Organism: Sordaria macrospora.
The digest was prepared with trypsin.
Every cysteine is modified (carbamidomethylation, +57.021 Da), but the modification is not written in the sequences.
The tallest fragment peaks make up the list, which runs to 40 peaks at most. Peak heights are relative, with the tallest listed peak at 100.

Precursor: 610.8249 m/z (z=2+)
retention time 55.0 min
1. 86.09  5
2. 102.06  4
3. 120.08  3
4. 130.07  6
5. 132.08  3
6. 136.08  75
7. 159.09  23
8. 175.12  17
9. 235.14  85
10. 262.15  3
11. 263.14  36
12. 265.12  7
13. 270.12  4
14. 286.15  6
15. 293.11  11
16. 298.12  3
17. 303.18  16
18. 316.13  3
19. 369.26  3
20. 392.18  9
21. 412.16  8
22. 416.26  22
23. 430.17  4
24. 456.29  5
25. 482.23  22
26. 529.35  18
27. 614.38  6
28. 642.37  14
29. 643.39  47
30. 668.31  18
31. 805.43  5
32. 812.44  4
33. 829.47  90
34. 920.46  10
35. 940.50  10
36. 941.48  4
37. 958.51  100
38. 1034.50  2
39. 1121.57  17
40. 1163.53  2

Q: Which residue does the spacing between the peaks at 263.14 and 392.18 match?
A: gap=129.04; residue=glutamate (E); residue mass=129.04

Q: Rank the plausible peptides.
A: VYEWNLIQR 99%

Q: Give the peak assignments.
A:
* 86.09 = L/I immonium
* 102.06 = E immonium
* 136.08 = Y immonium
* 159.09 = W immonium
* 175.12 = y1
* 235.14 = a2
* 263.14 = b2
* 265.12 = int. YE-CO
* 286.15 = y2-NH3
* 293.11 = int. YE
* 298.12 = int. EW-H2O
* 303.18 = y2
* 316.13 = int. EW
* 392.18 = b3
* 412.16 = int. EWN-H2O
* 416.26 = y3
* 430.17 = int. EWN
* 529.35 = y4
* 643.39 = y5
* 812.44 = y6-NH3
* 829.47 = y6
* 940.50 = y7-H2O
* 941.48 = y7-NH3
* 958.51 = y7
* 1121.57 = y8

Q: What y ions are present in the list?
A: y1, y2, y3, y4, y5, y6, y7 and y8.

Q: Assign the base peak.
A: m/z 958.51, ion y7, the last 7 residues (EWNLIQR), charge 1+.

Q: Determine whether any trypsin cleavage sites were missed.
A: None present.

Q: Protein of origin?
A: Beige protein homolog 1 (SMACR_01350, A0A8S8ZYA7), residues 2614 to 2622.